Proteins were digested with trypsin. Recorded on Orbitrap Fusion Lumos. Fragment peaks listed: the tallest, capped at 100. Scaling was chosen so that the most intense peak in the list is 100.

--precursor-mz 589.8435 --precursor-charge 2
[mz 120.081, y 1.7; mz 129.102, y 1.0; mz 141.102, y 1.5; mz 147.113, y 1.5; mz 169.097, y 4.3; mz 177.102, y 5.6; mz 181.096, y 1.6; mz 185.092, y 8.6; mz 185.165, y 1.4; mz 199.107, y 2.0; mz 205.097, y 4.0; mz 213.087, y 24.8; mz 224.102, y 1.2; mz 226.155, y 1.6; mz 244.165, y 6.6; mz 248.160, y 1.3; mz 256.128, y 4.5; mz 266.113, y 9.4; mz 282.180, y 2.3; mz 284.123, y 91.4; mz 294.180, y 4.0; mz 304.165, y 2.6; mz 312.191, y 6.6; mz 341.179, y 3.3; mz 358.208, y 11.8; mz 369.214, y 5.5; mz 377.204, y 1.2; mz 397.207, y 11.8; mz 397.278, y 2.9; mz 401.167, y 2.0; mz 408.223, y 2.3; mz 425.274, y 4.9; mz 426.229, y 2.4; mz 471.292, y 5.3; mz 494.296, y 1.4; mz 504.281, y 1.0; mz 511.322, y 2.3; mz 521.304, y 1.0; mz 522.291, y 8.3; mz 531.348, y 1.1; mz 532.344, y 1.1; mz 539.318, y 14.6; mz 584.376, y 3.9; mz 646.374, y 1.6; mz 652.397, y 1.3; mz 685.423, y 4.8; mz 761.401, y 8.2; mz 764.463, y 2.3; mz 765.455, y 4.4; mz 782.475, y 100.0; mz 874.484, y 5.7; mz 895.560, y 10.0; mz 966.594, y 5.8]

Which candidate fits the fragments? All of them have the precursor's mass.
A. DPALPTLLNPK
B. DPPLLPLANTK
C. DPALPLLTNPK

Option A, DPALPTLLNPK. Count the b and y ions that match: 12 for A, 4 for B and 10 for C.

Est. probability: 99%
Peak annotations: 129.102 y1-H2O | 141.102 internal PA-CO | 147.113 y1 | 169.097 internal PA | 181.096 internal PT-H2O | 185.092 a2 | 199.107 internal PT | 213.087 b2 | 226.155 y2-H2O | 244.165 y2 | 256.128 a3 | 266.113 b3-H2O | 282.180 internal PAL | 284.123 b3 | 294.180 internal LPT-H2O | 312.191 internal LPT | 341.179 y3-NH3 | 358.208 y3 | 369.214 a4 | 397.207 b4 | 425.274 internal LPTL | 471.292 y4 | 539.318 internal PTLLN | 584.376 y5 | 685.423 y6 | 764.463 y7-H2O | 765.455 y7-NH3 | 782.475 y7 | 895.560 y8 | 966.594 y9